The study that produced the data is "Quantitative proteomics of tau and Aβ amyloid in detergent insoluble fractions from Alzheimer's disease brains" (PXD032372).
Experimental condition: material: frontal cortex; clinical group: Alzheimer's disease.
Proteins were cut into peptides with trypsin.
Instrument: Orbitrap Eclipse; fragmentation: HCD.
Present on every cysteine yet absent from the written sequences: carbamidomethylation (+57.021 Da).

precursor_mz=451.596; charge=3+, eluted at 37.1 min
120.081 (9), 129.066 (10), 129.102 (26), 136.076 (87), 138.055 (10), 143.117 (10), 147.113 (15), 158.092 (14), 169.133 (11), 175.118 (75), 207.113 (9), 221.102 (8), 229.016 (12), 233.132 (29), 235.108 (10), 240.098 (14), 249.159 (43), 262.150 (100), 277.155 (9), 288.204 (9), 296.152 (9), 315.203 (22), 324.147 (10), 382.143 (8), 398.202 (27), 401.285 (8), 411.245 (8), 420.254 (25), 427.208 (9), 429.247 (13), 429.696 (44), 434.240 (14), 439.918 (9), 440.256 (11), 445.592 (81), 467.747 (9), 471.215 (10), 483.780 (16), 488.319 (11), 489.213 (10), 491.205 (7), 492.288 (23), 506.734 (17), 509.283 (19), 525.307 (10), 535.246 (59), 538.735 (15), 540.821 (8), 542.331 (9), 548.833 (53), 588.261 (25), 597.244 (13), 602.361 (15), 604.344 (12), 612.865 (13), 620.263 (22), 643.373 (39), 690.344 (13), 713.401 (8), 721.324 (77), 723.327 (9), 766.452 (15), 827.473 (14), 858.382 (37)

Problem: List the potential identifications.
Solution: QQLRPQNSLLR
ID confidence: 99%

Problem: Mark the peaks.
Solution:
158.092 y1-NH3
175.118 y1
240.098 b2-NH3
288.204 y2
401.285 y3
445.592 prec-H2O+++
467.747 b8-H2O++
483.780 y8-NH3++
488.319 y4
492.288 y8++
509.283 b4-NH3
548.833 y9++
602.361 y5
604.344 y10-NH3++
612.865 y10++
713.401 y6-NH3
827.473 y7

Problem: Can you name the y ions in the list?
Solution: y1, y2, y3, y4, y5, y7, y8, y9 and y10.

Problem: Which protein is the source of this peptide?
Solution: PHD finger protein 24 (PHF24, Q9UPV7), residues 278 to 288.

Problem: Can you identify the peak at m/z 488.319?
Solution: The peak at m/z 488.319 belongs to y4, i.e. the last 4 residues (SLLR), charge 1+.

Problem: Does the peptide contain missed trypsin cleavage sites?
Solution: No missed sites.